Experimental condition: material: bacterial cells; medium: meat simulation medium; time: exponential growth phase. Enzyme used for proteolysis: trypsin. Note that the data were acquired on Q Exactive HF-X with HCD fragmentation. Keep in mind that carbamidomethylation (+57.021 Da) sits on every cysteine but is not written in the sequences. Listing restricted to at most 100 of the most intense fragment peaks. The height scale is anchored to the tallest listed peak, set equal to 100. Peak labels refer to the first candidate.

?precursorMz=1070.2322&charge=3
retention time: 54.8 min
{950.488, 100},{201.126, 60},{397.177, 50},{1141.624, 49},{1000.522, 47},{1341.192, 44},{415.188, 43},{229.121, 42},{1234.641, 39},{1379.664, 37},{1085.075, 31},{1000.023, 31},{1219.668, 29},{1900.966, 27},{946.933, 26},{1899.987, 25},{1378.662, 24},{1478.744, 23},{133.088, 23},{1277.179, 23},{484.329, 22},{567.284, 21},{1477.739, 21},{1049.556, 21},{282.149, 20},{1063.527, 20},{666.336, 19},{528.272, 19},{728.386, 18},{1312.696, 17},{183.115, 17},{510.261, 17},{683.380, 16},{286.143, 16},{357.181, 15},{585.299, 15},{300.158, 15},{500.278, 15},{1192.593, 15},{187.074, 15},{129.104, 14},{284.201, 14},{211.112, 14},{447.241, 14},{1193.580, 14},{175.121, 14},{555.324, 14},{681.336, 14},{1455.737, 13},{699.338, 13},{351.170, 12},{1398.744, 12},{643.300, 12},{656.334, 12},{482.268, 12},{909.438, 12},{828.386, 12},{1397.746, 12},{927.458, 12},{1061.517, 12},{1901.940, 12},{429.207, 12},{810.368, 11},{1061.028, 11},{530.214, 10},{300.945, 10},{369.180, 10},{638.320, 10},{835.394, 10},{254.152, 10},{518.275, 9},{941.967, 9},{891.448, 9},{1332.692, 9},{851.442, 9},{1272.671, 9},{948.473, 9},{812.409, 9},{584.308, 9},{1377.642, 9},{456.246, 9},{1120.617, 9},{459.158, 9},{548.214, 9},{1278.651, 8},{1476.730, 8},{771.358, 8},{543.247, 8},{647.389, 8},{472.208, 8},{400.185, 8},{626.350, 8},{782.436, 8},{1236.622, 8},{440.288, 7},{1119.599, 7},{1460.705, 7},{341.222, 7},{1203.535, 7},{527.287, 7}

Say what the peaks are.
447.241 (y3+); 518.275 (y4+); 681.336 (y5+); 851.442 (y7+); 1234.641 (y11+); 1899.987 (y16+); 950.488 (y16++); 1000.023 (y17++); 1049.556 (y18++); 1085.075 (y19++); 1141.624 (y20++); 1219.668 (y22++); 1277.179 (y23++); 1312.696 (y24++); 1341.192 (y25++); 1397.746 (y26++); 229.121 (b2+); 300.158 (b3+); 415.188 (b4+); 528.272 (b5+); 585.299 (b6+); 656.334 (b7+); 771.358 (b8+); 828.386 (b9+); 927.458 (b10+); 129.104 (y1-H2O+); 941.967 (y16-NH3++); 1332.692 (y25-NH3++); 211.112 (b2-H2O+); 282.149 (b3-H2O+); 397.177 (b4-H2O+); 510.261 (b5-H2O+); 567.284 (b6-H2O+); 638.320 (b7-H2O+); 810.368 (b9-H2O+); 909.438 (b10-H2O+); 201.126 (a2+); 500.278 (a5+); 187.074 (int. AD); 284.201 (int. VLA); 286.143 (int. VAD); 341.222 (int. GVLA); 357.181 (int. ADLG); 666.336 (int. PYYNK); 1000.522 (y17++ M+1)

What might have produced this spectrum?
1. EVADLGADGVLAVVPYYNKPSQAGIYAHYK (99%)

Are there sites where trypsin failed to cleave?
Missed sites: 0.